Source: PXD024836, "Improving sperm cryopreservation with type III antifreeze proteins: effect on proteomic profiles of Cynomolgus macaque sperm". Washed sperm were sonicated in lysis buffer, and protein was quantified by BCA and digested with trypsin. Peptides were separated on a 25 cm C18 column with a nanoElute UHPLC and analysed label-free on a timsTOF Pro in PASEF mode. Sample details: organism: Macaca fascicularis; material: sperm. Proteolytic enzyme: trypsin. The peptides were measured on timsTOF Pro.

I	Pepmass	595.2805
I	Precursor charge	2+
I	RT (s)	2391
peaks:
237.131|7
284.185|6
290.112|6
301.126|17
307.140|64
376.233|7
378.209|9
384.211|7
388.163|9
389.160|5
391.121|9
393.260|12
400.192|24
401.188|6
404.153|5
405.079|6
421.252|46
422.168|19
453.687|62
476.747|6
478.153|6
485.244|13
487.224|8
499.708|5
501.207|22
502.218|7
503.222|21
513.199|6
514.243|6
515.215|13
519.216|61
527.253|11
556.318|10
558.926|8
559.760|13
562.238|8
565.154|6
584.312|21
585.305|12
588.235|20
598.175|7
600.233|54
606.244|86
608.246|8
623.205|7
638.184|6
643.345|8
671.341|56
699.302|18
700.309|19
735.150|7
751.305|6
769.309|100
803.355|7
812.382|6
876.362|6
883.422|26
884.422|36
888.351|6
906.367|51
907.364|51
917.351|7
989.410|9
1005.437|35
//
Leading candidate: AIVHYSPDC(+57.02)K
How sure: near certain
Formula: C52H80N14O16S | Theoretical neutral mass: 1188.5597 Da | Explained intensity: 69% | Bond coverage: 8 of 9 | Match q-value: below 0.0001 | Precursor neutral mass: 1188.546 Da | Residues the ladder does not order: C9-K10
Peak annotations: 237.131 [internal VH] | 290.112 [y(2)-NH3] | 301.126 [internal HY] | 307.140 [y(2)] | 400.192 [internal VHY] | 404.153 [y(3)-H2O] | 421.252 [b(4)] | 422.168 [y(3)] | 453.687 [y(7)++] | 487.224 [internal VHYS] | 501.207 [y(4)-H2O] | 503.222 [y(8)++] | 519.216 [y(4)] | 556.318 [a(5)] | 559.760 [y(9)++] | 584.312 [b(5)] | 588.235 [y(5)-H2O] | 606.244 [y(5)] | 643.345 [a(6)] | 671.341 [b(6)] | 751.305 [y(6)-H2O] | 769.309 [y(6)] | 883.422 [b(8)] | 888.351 [y(7)-H2O] | 906.367 [y(7)] | 907.364 [y(7) isotope] | 1005.437 [y(8)]